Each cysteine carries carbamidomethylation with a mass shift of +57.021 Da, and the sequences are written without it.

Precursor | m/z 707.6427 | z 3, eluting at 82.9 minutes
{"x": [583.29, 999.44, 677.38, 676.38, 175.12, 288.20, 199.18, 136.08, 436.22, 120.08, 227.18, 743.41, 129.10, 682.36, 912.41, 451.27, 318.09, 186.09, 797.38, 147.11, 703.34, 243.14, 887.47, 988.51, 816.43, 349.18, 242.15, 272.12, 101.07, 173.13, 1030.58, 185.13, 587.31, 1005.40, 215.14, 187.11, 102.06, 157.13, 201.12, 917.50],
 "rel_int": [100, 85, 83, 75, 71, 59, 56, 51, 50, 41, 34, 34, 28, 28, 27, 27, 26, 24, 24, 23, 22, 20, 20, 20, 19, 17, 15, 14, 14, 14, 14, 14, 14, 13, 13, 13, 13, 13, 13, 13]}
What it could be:
1. N[Deamidated]GVGTSSSMGSGVSDDVFSSSR	very likely, 90%
PTMs: deamidation on N1 | Precursor error: +4.6 ppm | Intensity explained: 40% | Bonds covered: 9 of 21 | Observed mass: 2119.906 Da | Order not fixed by the main ion series: N1-V3, G4-V13
Peak labels:
| m/z | ion |
|---|---|
| 120.08 | immonium F |
| 175.12 | y1 |
| 272.12 | b3 |
| 318.09 | internal-SDD |
| 349.18 | y3 |
| 436.22 | y4 |
| 583.29 | y5 |
| 682.36 | y6 |
| 797.38 | y7 |
| 912.41 | y8 |
| 999.44 | y9 |
| 1005.40 | b12-H2O |

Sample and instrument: Biological source: Homo sapiens. Experimental condition: material: saliva; clinical group: healthy; fraction: 2. Enzyme used for proteolysis: trypsin. Frag. method: HCD.